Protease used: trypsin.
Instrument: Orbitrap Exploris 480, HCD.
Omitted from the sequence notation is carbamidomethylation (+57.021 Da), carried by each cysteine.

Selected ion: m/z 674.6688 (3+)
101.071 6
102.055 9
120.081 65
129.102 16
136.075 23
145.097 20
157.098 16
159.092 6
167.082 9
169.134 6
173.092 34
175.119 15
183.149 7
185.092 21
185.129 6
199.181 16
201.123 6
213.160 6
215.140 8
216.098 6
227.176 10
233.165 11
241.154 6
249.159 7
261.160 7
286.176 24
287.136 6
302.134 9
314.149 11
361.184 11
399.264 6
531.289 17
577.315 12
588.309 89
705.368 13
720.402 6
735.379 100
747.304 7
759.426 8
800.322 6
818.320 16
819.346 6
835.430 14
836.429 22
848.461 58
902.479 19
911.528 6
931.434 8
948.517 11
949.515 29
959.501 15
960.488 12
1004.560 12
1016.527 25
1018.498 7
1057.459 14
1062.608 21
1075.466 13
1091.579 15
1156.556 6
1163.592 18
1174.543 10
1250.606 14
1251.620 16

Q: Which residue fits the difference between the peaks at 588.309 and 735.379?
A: Spacing 147.070 -> phenylalanine (F), residue mass 147.068.

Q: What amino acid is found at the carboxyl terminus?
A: Arginine, written R.

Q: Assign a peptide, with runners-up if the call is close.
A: TAEMNAEALSGVIFGGIGER
Chance of being right: 0.99

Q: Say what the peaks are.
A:
  175.119 y1
  361.184 y3
  531.289 y5
  588.309 y6
  735.379 y7
  848.461 y8
  1004.560 y10
  1091.579 y11
  173.092 b2
  302.134 b3
  747.304 b7
  1075.466 b11
  1174.543 b12
  287.136 y2-NH3
  800.322 b8-H2O
  1057.459 b11-H2O
  145.097 a2
  129.102 internal-GV-CO
  157.098 internal-GV
  185.129 internal-AL
  201.123 internal-LS
  213.160 internal-VI
  233.165 internal-IF-CO
  261.160 internal-IF
  102.055 imm(E)
  120.081 imm(F)
Likely interfering peptide: TAILLDAFLNQK, 2+, precursor 673.89. Ions: b3 286.176, b4 399.264, y6 720.402, y7 835.430, y8 948.517